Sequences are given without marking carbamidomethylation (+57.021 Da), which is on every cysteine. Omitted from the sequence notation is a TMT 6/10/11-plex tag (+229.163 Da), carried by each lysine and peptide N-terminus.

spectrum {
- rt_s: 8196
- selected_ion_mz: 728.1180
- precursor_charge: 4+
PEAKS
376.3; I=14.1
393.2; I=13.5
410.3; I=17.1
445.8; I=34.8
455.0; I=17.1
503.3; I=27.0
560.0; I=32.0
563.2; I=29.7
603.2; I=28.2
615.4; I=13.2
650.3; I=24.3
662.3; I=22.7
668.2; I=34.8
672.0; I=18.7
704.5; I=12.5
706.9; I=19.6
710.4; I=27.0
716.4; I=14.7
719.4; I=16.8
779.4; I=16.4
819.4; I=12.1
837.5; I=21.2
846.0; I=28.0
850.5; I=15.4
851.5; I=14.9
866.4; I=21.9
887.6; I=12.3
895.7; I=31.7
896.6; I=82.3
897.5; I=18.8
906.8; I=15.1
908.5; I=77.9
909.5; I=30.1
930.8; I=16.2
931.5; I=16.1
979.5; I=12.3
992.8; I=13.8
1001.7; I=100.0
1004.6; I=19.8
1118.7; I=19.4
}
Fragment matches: 563.2 y5; 650.3 y6 +S; 779.4 y7 +E; 866.4 y8 +S; 979.5 y9 +I; 896.6 y16 2+; 1001.7 y18 2+ +PL; 837.5 b5; 908.5 b6 +A; 1118.7 b8 +PL; 560.0 b8 2+; 887.6 y16-H2O 2+; 819.4 b5-H2O; 909.5 b6 13C
Leading candidate: IMEFSAPLPLENETEISESGMTVR (highly likely)
Modifications: only the fixed ones
Chemical formula: C123[13C]4H206N29[15N]O43S2
Monoisotopic mass: 2908.4401 Da
Mass error: +1.0 ppm
Neutral mass: 2908.443 Da
Residues the ladder does not order: I1-S5, P7-L8, P9-E15, G20-R24

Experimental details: Origin (species): Homo sapiens. Sample details: fraction: 5. The digesting enzyme was trypsin. Precursors were fragmented using CID; instrument: Orbitrap Fusion Lumos. MS2 resolution: low (0.5 m/z tolerance).